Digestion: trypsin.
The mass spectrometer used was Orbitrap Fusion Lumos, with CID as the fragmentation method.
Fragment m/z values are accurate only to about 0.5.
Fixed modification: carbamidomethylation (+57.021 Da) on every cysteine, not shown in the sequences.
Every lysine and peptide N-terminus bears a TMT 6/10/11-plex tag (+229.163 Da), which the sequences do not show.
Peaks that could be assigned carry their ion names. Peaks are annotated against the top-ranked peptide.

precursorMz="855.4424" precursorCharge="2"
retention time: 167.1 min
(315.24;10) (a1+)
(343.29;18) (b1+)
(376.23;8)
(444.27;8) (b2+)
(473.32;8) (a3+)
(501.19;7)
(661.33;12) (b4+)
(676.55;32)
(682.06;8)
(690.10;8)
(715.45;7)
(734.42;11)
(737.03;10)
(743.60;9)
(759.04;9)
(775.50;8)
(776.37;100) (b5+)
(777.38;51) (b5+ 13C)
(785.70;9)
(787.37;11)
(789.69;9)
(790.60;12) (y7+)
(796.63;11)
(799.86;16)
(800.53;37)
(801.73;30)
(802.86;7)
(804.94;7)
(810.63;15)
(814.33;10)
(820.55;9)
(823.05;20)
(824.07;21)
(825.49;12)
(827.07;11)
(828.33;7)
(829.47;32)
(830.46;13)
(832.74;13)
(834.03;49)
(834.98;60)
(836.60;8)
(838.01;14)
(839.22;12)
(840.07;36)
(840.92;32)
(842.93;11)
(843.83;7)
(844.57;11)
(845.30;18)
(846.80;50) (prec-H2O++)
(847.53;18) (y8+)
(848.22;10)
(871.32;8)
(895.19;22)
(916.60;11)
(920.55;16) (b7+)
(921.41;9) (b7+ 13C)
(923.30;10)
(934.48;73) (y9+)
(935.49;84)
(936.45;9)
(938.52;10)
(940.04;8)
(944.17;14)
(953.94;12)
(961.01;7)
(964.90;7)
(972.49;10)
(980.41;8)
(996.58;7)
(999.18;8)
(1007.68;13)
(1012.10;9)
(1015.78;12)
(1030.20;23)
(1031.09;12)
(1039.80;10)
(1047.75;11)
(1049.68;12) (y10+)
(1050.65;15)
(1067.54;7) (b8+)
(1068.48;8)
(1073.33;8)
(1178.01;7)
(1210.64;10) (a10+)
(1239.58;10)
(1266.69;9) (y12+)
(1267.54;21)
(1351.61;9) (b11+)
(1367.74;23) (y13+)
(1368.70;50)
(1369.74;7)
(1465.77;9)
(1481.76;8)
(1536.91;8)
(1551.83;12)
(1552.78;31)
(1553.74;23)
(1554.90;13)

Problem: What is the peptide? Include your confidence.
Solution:
1. ITGCDSGFGNLLAR (99%)

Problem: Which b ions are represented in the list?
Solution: b1, b2, b4, b5, b7, b8 and b11.

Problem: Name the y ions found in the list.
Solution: y7, y8, y9, y10, y12 and y13.